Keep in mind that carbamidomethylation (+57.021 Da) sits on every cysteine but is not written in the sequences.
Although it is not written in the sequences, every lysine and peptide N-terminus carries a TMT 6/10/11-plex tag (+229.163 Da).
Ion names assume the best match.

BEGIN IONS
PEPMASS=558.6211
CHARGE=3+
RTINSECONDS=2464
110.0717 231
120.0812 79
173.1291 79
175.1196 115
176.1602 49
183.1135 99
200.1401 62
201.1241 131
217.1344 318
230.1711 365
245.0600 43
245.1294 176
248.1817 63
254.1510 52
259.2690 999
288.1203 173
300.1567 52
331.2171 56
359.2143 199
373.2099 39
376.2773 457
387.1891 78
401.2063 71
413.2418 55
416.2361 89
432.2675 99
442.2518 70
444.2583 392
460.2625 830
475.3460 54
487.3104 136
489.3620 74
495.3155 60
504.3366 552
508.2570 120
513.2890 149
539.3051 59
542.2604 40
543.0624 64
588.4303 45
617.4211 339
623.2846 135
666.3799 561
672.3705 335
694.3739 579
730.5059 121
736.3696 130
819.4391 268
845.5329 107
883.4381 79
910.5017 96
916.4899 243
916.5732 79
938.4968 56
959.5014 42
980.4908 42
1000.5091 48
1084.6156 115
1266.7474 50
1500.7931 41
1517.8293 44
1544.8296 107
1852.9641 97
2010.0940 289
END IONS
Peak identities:
110.0717 immonium H
120.0812 immonium F
175.1196 y1
230.1711 intact tag
331.2171 a1
359.2143 b1
432.2675 a2
442.2518 b2-H2O
444.2583 y4-CH4SO
460.2625 b2
508.2570 y4
539.3051 b3-H2O
623.2846 y5
666.3799 a4
672.3705 y6-CH4SO
694.3739 b4
736.3696 y6
819.4391 y7-CH4SO
883.4381 y7
910.5017 a6
916.4899 y8-CH4SO
938.4968 b6
980.4908 y8
Putative IDs: {"ETPHPFIN[Deamidated]SM[Oxidation]VR": "very high, 99%"}
PTMs: deamidation on N8 and oxidation on M10
Chemical formula: C71[13C]4H117N18[15N]O22S
Intensity explained: 47%
Backbone bonds with an ion: 8 of 11
Protein's organism: Bacillus subtilis
Order not fixed by the main ion series: P3-H4, S9-V11

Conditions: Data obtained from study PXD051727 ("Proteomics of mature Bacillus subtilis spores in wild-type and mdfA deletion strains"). The sample originates from Bacillus subtilis PY79. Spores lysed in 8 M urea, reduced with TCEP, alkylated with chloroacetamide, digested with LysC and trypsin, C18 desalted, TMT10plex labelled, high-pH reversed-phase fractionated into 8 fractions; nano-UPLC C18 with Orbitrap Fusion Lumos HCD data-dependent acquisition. The sample: strain: PY79; material: mature spores; extract: high pH reversed-phase peptide fraction; fraction: 3. Protease: trypsin.